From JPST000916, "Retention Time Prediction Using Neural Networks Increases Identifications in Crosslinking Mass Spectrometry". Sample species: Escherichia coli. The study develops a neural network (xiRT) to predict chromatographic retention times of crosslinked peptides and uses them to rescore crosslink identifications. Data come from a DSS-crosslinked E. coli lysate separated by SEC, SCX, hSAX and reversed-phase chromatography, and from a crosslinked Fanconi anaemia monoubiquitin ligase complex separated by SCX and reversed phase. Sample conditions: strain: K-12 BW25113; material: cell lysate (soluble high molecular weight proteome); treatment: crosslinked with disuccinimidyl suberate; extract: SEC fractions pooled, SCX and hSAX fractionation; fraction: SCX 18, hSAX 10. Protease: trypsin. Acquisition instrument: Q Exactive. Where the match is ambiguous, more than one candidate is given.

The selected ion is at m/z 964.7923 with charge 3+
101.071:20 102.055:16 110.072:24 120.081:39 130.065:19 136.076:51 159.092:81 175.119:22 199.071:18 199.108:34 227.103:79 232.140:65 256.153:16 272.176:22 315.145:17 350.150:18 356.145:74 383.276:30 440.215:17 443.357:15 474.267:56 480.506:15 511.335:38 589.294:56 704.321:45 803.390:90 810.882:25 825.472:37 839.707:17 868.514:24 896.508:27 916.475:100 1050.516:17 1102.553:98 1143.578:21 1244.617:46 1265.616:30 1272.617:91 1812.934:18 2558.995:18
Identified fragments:
ion	m/z
y1	175.12
y2	232.14
y4	474.27
y5	589.29
y6	704.32
y7	803.39
y8	916.48
y9	1102.55
y10	1265.62
y13 2+	810.88
b3	383.28
b4	511.34
b6	825.47
b7	896.51
b9	1143.58
b10	1272.62
a7	868.51
a10	1244.62
internal-EP-CO	199.11
internal-EP	227.10
internal-QW	315.15
internal-YW	350.15
internal-EPE	356.15
immonium Q	101.07
immonium E	102.06
immonium Y	136.08
immonium W	159.09
Putative IDs:
- RLLQWQASC(cam)EPEEYWIVDDIEGR: 99%
Elemental formula: C128H190N34O41S
Calculated monoisotopic mass: 2891.3548 Da
Error: +0.1 ppm
Intensity explained: 83%
Bond coverage: 15 of 22
Protein: 2-succinyl-5-enolpyruvyl-6-hydroxy-3-cyclohexene-1-carboxylate synthase (menD, Q8XDX8)
Location: 293-315
Taxon: Escherichia coli
Observed mass: 2891.355 Da